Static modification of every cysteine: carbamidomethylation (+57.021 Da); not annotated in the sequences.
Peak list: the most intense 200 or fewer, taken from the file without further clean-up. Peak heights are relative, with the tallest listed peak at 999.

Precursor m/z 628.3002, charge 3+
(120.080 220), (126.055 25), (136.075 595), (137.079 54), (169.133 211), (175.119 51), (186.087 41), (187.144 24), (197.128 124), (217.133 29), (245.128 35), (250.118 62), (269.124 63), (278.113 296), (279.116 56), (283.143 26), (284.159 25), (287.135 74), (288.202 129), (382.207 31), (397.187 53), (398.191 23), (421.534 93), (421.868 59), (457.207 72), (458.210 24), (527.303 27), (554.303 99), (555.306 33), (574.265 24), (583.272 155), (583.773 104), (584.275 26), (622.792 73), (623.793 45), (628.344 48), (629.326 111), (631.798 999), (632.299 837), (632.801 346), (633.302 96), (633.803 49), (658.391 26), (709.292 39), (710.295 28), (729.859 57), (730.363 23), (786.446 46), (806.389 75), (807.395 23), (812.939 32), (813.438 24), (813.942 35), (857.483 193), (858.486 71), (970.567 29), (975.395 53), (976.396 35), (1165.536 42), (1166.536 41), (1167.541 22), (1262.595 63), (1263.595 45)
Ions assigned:
y1 +R 175.119
y2 +I 288.202
y4 +HE 554.303
y6 +HD 806.389
y9 +PFD 1165.536
y9^2 583.272
y10 +P 1262.595
y10^2 631.798
y12^2 +PV 729.859
b3 +GGY 278.113
y9-H2O^2 574.265
y10-H2O^2 622.792
a3 250.118
int. PV-CO 169.133
int. PV 197.128
int. FP-CO 217.133
int. FP 245.128
int. PPFD 457.207
int. PPFDHD 709.292
imm. F 120.080
imm. Y 136.075
imm. Y+i 137.079
b3+i 279.116
int. PPFD+i 458.210
y4+i 555.306
y9^2+i 583.773
y9^2+2i 584.275
y10^2+i 632.299
y10^2+2i 632.801
y10^2+3i 633.302
int. PPFDHD+i 710.295
y12^2+i 730.363
y6+i 807.395
y9+i 1166.536
y9+2i 1167.541
y10+i 1263.595
Interpretation: GGYFPVPPFDHDHEIR
Probability correct: 99%
PTMs: none
Formula: C88H119N23O24
Theoretical neutral mass: 1881.8798 Da
Bonds covered: 8 of 15
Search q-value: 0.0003
Neutral mass: 1881.879 Da
Order taken from the database: G1-Y3, P5-V6, P8-D10, H11-D12, H13-E14

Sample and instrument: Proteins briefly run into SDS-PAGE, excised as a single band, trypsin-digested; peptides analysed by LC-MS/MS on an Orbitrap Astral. Recorded for this sample: material: biological traces on historical clothing; extract: SDS-PAGE single band, trypsin digest. Proteolysis: trypsin. Run on Orbitrap Astral.